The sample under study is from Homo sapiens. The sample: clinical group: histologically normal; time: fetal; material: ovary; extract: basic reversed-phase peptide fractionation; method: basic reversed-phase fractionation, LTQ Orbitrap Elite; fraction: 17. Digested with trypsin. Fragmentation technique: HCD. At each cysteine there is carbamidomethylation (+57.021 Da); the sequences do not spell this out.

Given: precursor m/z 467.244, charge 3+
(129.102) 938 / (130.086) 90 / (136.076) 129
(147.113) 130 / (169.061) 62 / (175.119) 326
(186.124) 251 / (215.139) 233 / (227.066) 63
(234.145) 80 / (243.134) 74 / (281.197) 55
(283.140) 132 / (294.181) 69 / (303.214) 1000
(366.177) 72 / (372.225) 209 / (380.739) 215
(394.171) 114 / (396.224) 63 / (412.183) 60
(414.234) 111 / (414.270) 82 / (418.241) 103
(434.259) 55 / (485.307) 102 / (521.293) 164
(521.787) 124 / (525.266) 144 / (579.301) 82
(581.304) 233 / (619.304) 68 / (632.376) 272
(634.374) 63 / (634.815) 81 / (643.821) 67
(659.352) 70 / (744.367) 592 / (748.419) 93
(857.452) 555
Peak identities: y2+ = 303.214; y5+ = 744.367; y6+ = 857.452; y1+ = 175.119; GK internal = 186.124; y4+ = 581.304; a2+ = 215.139; b5-H2O+ = 525.266; imm Y = 136.076; y8++ = 521.787; DGKL internal = 414.234; y3+ = 418.241; y9++ = 579.301; y10-H2O++ = 634.815; b2+ = 243.134; y10++ = 643.821
Top hit: IEDGKLYYDKR
Match confidence: firm, 99%
Other possibilities: none in contention
Mods: none
Molecular formula: C63H98N16O20
Monoisotopic mass: 1398.7143 Da
Intensity explained: 55%
Source protein: Sin3 histone deacetylase corepressor complex component SDS3 (SUDS3, Q9H7L9)
Protein's organism: Homo sapiens